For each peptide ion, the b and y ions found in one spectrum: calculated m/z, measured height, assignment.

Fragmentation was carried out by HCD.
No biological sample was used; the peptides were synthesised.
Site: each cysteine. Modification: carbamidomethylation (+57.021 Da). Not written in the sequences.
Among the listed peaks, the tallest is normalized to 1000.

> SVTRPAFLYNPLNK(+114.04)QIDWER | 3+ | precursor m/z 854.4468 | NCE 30
175.119	130 y1
304.162	60 y2
436.753	120 b8^2+
444.257	70 b4
490.241	340 y3
518.285	130 b9^2+
544.778	90 y7^2+
575.306	230 b10^2+
601.799	130 y8^2+
605.268	320 y4
612.346	50 b6
623.833	120 b11^2+
706.868	710 y10^2+
718.352	230 y5
759.415	250 b7
846.410	400 y6
858.465	80 b14^2+
872.499	470 b8
1035.562	360 b9
1036.550	160 b17^2+
1088.548	260 y7
1149.605	1000 b10
1202.591	540 y8
1315.675	80 y9
1359.742	70 b12
1412.728	320 y10
1473.785	50 b13

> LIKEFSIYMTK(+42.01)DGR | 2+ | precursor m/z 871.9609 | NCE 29
227.175	110 b2
232.140	410 y2
355.270	80 b3
484.313	310 b4
517.273	100 y4
618.321	130 y5
749.361	320 y6
758.877	1000 y12^2+
815.419	300 y13^2+
912.424	670 y7
1025.508	300 y8
1112.541	720 y9
1259.609	690 y10
1388.651	670 y11
1516.746	100 y12

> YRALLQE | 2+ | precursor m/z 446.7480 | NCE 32
148.060	420 y1
276.119	50 y2
309.192	20 b5^2+
320.172	100 b2
391.209	150 b3
504.293	980 b4
617.377	1000 b5
745.436	290 b6

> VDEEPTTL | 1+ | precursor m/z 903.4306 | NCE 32
132.102	20 y1
215.103	240 b2
233.150	330 y2
334.197	110 y3
344.145	240 b3
431.250	1000 y4
473.188	130 b4
560.293	20 y5
570.241	20 b5
671.288	20 b6
772.336	20 b7

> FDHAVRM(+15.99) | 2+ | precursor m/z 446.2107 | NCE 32
166.053	217 y1
263.103	109 b2
315.163	685 y5^2+
322.154	98 y2
372.677	380 y6^2+
400.162	370 b3
421.223	293 y3
471.199	109 b4
492.260	1000 y4
570.267	43 b5
629.319	261 y5
744.346	152 y6

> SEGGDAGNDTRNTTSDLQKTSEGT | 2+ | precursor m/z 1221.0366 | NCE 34
217.082	330 b2
274.103	150 b3
446.152	150 b5
494.209	80 y5
622.304	760 y6
750.363	120 y7
789.817	280 b16^2+
803.280	150 b9
819.900	130 y15^2+
863.447	200 y8
998.464	390 y19^2+
1024.959	650 b20^2+
1060.429	170 b11
1068.475	120 b21^2+
1112.999	110 y22^2+
1132.997	180 b22^2+
1578.626	1000 b16
1638.793	160 y15
1691.710	260 b17
1819.769	430 b18